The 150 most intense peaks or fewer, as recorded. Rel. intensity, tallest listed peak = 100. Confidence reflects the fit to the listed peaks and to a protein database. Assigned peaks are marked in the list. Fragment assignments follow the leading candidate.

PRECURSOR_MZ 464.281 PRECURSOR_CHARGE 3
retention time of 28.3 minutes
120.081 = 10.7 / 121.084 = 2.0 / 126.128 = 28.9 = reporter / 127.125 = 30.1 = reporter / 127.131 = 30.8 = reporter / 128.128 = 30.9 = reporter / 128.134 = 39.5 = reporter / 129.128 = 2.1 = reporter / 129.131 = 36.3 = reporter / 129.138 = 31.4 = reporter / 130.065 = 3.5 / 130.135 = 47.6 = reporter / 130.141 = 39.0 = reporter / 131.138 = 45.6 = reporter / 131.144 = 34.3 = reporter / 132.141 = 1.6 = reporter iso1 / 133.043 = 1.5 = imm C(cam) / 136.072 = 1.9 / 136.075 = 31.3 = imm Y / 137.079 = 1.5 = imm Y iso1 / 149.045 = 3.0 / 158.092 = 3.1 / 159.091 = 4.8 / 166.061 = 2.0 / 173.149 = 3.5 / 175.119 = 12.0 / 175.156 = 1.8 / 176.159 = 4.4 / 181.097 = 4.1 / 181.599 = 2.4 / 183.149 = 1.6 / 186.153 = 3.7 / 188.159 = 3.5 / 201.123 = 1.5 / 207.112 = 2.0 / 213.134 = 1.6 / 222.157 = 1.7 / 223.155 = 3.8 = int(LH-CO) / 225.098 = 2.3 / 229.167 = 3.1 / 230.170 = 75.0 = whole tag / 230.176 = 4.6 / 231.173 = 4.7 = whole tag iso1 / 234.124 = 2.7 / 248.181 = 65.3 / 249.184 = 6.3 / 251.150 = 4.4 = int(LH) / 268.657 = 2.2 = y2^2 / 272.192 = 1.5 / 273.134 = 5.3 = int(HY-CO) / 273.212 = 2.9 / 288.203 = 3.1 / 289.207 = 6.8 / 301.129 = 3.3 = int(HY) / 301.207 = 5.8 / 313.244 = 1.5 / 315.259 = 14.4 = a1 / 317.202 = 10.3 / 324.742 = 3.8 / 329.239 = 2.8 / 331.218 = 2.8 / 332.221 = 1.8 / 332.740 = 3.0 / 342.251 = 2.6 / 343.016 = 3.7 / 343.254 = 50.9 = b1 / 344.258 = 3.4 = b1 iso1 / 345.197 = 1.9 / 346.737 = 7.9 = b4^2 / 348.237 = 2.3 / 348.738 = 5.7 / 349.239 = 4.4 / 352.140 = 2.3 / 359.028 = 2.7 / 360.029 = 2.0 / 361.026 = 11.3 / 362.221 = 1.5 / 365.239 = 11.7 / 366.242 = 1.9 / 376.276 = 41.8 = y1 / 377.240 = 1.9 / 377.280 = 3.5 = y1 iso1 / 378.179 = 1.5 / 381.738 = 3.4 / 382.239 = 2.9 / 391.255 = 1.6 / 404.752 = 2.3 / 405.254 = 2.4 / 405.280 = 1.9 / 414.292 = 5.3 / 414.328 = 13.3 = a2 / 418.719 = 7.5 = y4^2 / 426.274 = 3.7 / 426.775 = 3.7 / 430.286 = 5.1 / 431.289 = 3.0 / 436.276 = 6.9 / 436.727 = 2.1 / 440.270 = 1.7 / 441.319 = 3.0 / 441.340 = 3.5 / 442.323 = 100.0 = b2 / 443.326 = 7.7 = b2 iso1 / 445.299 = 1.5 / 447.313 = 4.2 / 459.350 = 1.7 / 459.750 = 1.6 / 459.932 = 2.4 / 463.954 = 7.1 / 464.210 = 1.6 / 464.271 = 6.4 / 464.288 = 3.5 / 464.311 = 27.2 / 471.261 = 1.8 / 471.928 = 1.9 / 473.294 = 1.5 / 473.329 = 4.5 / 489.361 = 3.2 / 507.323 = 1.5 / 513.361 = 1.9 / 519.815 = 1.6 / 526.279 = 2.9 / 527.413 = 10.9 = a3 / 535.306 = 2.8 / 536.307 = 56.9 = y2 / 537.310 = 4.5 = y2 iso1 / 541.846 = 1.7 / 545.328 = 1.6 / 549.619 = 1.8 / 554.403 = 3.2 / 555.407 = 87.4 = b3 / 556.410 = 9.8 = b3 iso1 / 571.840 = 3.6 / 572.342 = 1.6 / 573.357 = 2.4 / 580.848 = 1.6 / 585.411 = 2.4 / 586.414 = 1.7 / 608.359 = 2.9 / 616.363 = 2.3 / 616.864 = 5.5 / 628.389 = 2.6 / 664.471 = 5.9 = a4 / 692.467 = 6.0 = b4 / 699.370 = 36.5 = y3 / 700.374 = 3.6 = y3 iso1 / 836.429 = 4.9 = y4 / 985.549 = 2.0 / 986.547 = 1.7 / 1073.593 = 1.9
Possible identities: {"(tmt)-LVLHYC(cam)K(tmt)": "99%"}
Elemental formula: C59[13C]8H109N13[15N]2O14S
Calculated mass: 1389.8208 Da
Explained intensity: 70%
Cleavages seen: 6 of 6
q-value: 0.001
Source protein: Ubiquitin-like protein ATG12 (Atg12, Q2TBJ5)
Organism: Rattus norvegicus
Measured neutral mass: 1389.821 Da
Residues whose order the peaks leave open: none

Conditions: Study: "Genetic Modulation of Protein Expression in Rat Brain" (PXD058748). The sample was taken from Rattus norvegicus. Protein cleavage by trypsin. Instrument = Orbitrap Fusion; fragmentation = HCD.